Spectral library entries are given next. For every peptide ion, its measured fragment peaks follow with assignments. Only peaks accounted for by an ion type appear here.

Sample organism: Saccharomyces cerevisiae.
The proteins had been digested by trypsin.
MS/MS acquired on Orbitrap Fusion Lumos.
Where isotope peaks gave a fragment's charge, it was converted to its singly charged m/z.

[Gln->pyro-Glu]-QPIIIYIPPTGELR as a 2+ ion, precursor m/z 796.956
199.180 | 8 int. II-CO
227.176 | 3 int. II
277.155 | 2 int. IY
288.203 | 3 y2
294.182 | 7 a3
322.176 | 2 b3
385.215 | 3 y7^2
390.240 | 2 int. IIY
407.266 | 28 a4
435.261 | 40 b4
520.350 | 10 a5
548.345 | 34 b5
672.369 | 3 y6
683.417 | 1 a6
711.409 | 6 b6
751.412 | 2 y7-H2O
752.395 | 5 y7-NH3
769.422 | 100 y7
882.505 | 19 y8
1045.569 | 60 y9
1158.654 | 20 y10
P(correct): 0.99

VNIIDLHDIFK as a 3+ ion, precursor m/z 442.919
186.124 | 4 a2
197.092 | 11 b2-NH3
214.118 | 33 b2
294.181 | 11 y2
330.179 | 9 y5^2
342.202 | 5 int. IID
366.178 | 19 int. DLH
407.265 | 4 y3
479.263 | 8 int. IDLH
481.204 | 23 int. DLHD
513.244 | 4 int. HDIF
522.293 | 20 y4
659.352 | 29 y5
772.435 | 45 y6
887.462 | 100 y7
1000.546 | 72 y8
P(correct): 0.99

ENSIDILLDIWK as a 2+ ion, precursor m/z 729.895
201.124 | 20 int. SI
313.114 | 23 b3-H2O
333.191 | 23 y2
342.203 | 19 int. IDI
446.276 | 19 y3
541.227 | 17 b5-H2O
561.305 | 25 y4
674.389 | 33 y5
787.472 | 45 y6
900.555 | 24 y7
1015.585 | 100 y8
1128.664 | 21 y9
P(correct): 0.99